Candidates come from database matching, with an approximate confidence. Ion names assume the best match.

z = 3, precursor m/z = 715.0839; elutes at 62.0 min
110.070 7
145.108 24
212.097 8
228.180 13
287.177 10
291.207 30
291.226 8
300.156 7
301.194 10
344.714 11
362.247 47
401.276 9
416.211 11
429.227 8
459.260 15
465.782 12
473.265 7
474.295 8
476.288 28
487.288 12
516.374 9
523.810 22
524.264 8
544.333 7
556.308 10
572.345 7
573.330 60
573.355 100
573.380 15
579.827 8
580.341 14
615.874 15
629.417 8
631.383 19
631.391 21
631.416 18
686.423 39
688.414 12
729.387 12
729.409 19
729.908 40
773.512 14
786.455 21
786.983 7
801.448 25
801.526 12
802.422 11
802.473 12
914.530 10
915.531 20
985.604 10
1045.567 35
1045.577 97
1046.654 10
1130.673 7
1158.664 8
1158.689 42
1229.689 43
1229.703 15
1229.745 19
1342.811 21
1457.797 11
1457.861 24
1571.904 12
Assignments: 291.207 (y1) | 362.247 (y2) | 476.288 (y3) | 573.355 (y4) | 287.177 (y4^2) | 686.423 (y5) | 801.448 (y6) | 914.530 (y7) | 516.374 (b2) | 631.391 (b3) | 688.414 (b4) | 344.714 (b4^2) | 465.782 (b6^2) | 1045.577 (b7) | 1158.664 (b8) | 579.827 (b8^2) | 1229.703 (b9) | 1457.797 (b11) | 729.409 (b11^2) | 459.260 (y3-NH3) | 556.308 (y4-NH3) | 300.156 (int. GLE) | 145.108 (tag ion)
Call: (itraq4)-VK(itraq4)DGLEDLALDIPNAK(itraq4)
Estimated probability: 99%
Monoisotopic mass: 2142.2262 Da; Bonds covered: 13 of 15; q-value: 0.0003; Precursor neutral mass: 2142.230 Da; Stretches of unproven order: V1-K2, L5-E6

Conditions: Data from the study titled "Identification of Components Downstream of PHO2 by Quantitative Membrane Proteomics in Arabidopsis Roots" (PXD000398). Taxon: Arabidopsis thaliana. Sample conditions: material: root; fraction: SCX fraction 48. Digestion enzyme: trypsin. MS/MS acquired on TripleTOF 5600.